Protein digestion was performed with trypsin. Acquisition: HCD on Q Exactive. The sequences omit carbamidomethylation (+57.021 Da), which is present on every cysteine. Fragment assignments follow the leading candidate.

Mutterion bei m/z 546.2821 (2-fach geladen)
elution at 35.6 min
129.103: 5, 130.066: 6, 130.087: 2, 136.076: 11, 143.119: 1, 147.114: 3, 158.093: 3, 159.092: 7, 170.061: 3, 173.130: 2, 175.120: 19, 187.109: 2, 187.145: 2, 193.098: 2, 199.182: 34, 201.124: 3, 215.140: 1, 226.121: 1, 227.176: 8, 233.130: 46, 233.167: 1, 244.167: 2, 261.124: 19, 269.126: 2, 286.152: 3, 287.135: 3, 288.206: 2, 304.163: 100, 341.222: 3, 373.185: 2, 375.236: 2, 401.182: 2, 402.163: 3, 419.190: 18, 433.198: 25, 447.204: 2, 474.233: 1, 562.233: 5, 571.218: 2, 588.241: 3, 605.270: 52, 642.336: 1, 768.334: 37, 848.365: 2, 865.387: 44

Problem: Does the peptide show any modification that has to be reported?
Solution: Yes, the following: deamidation on N6.

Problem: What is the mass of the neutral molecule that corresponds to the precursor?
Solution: A neutral mass of 1090.550 Da follows from (m/z − 1.00728) × 2.

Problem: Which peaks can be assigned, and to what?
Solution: 175.120 (y1); 304.163 (y2); 419.190 (y3); 605.270 (y4); 768.334 (y5); 865.387 (y6); 433.198 (y6^2); 227.176 (b2); 158.093 (y1-17); 286.152 (y2-18); 287.135 (y2-17); 401.182 (y3-18); 402.163 (y3-17); 588.241 (y4-17); 848.365 (y6-17); 199.182 (a2); 233.130 (int(PY-28)); 261.124 (int(PY)); 447.204 (int(PYW)); 562.233 (int(PYWN[Deamidated])); 136.076 (Imm-Y); 159.092 (Imm-W)

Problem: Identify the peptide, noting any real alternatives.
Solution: LLPYWN[Deamidated]ER (firm, 99%)

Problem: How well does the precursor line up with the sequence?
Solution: The error is +4.5 ppm, given a calculated m/z of 546.2796.

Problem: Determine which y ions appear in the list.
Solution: y1, y2, y3, y4, y5 and y6.

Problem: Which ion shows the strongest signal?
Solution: That peak, m/z 304.163, is y2: the last 2 residues (ER), charge 1+.